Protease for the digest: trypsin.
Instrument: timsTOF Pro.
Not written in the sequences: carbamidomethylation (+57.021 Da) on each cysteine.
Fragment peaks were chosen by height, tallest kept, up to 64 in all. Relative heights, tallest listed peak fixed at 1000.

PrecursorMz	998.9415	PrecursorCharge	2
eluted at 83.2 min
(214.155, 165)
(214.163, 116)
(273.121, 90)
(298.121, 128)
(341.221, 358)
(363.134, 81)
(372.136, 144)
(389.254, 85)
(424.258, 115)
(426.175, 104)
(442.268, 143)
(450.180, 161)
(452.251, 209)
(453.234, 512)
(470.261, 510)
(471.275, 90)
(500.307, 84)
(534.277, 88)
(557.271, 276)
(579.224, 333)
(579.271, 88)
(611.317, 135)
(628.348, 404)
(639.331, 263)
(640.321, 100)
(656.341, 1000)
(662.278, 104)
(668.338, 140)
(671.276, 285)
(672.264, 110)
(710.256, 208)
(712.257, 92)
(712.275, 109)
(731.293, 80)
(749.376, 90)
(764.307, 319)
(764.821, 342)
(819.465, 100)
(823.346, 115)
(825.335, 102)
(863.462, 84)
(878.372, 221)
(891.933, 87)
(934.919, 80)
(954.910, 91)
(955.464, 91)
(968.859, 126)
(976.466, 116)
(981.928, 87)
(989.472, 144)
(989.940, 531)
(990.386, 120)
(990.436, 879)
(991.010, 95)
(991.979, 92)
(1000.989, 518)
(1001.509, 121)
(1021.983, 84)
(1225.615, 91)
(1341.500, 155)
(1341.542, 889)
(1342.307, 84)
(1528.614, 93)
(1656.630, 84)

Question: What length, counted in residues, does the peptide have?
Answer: 15 amino acid residues.

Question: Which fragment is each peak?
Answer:
- b(5), 656.341
- y(10), 1341.542
- p-NH3++, 990.436
- p-H2O++, 989.940
- b(4)-NH3, 453.234
- b(4), 470.261
- a(5), 628.348
- b(3), 341.221
- y(4), 579.224
- y(11)++, 764.307
- y(10)++, 671.276
- y(13)++, 878.372
- b(4)-H2O, 452.251
- y(5), 710.256
- a(2), 214.155
- y(3), 450.180
- int. PCN, 372.136
- a(4), 442.268
- y(6), 823.346
- y(10)-H2O++, 662.278
- y(2)-NH3, 273.121
- y(12), 1656.630
- y(14)++, 934.919

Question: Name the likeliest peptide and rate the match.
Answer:
- QLVEWPCNFLMECDR: confident

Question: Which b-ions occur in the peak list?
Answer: b3, b4 and b5.